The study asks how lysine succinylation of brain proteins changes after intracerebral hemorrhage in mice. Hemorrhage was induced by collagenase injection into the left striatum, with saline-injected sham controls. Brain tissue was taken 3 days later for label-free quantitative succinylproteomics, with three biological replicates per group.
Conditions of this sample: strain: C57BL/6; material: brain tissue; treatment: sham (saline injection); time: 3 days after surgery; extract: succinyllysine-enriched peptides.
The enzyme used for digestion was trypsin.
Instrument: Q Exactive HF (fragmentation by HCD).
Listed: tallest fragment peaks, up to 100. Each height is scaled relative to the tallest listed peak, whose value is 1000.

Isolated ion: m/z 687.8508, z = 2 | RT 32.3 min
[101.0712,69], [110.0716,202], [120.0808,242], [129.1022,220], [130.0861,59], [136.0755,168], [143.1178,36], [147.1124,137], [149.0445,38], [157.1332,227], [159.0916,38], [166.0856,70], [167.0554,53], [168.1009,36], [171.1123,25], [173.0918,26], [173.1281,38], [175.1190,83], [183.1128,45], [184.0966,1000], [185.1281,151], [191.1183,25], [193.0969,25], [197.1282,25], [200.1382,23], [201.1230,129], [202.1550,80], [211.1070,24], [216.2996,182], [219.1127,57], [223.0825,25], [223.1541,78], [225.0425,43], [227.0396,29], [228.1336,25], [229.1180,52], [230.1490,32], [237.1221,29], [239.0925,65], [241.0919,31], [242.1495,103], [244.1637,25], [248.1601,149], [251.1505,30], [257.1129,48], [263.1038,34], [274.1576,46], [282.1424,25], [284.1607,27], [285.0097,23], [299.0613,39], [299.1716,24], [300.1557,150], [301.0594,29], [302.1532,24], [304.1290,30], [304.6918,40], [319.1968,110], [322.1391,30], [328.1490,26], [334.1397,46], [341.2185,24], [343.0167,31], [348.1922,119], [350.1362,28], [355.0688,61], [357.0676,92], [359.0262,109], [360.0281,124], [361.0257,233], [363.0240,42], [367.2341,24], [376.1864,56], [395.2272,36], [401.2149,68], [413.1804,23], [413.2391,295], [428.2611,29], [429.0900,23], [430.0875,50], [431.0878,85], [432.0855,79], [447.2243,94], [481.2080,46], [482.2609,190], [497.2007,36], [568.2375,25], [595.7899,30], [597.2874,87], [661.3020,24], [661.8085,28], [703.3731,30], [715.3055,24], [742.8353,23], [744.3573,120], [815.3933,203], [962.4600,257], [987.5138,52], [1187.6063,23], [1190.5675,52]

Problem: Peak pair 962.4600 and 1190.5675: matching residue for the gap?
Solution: Subtraction gives 228.1075, which matches the residue mass of lysine (K) with succinylation (228.1110).

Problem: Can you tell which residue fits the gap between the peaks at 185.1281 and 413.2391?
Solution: It works out to 228.1110, which fits lysine (K) with succinylation (residue mass 228.1110).

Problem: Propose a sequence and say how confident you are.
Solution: IAK(succ)FAFDYATK
Match confidence: firm

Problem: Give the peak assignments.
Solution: 120.0808 -> imm F | 129.1022 -> y1-H2O | 130.0861 -> y1-NH3 | 136.0755 -> imm Y | 147.1124 -> y1 | 157.1332 -> a2 | 185.1281 -> b2 | 230.1490 -> y2-H2O | 248.1601 -> y2 | 319.1968 -> y3 | 334.1397 -> internal AFD | 350.1362 -> internal DYA | 395.2272 -> b3-H2O | 413.2391 -> b3 | 447.2243 -> b7^2+ | 481.2080 -> internal FAFD | 482.2609 -> y4 | 497.2007 -> internal AFDY | 595.7899 -> y9^2+ | 597.2874 -> y5 | 744.3573 -> y6 | 815.3933 -> y7 | 962.4600 -> y8 | 1190.5675 -> y9

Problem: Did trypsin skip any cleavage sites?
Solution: Zero.

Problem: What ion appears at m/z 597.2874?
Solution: The peak at m/z 597.2874 is the ion y5, which here means the last 5 residues (DYATK), charge 1+.